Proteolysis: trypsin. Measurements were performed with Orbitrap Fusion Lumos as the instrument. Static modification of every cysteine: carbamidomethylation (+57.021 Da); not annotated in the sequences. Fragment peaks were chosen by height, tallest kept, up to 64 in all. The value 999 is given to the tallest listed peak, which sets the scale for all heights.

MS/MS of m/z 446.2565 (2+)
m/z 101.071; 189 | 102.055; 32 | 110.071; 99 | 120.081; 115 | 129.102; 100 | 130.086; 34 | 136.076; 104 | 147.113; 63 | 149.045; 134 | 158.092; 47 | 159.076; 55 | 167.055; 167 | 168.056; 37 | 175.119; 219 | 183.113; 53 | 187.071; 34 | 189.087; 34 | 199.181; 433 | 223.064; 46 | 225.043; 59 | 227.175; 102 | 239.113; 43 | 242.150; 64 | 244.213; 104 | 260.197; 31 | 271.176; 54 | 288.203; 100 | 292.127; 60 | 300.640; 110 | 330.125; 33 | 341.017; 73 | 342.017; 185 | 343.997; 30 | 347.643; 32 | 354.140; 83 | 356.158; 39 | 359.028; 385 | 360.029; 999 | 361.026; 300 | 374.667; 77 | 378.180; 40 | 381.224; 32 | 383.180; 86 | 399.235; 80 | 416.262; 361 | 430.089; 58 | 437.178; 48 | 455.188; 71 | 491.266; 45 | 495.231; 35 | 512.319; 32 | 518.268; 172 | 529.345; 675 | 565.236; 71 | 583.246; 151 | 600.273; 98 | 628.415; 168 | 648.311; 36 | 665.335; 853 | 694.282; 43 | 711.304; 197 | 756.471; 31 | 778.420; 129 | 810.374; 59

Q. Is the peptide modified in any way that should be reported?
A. No.

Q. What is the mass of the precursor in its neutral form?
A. 890.498 Da, calculated as (m/z − 1.00728) × 2.

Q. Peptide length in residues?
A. The peptide has 7 residues.

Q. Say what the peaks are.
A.
y1+ 175.119
y4+ 518.268
y5+ 665.335
y6+ 778.420
b2+ 227.175
y1-NH3+ 158.092
y5-NH3+ 648.311
a2+ 199.181
immonium Q 101.071
immonium F 120.081

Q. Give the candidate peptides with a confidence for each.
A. IIFSQQR [firm, 98%]
Another precursor seems to contribute: SEHTQQVLQLR (3+), giving y2+ 288.203, b3+ 354.140, y3+ 416.262, b4+ 455.188, y4+ 529.345, b5+ 583.246, y5+ 628.415, b6+ 711.304, y6+ 756.471, b7+ 810.374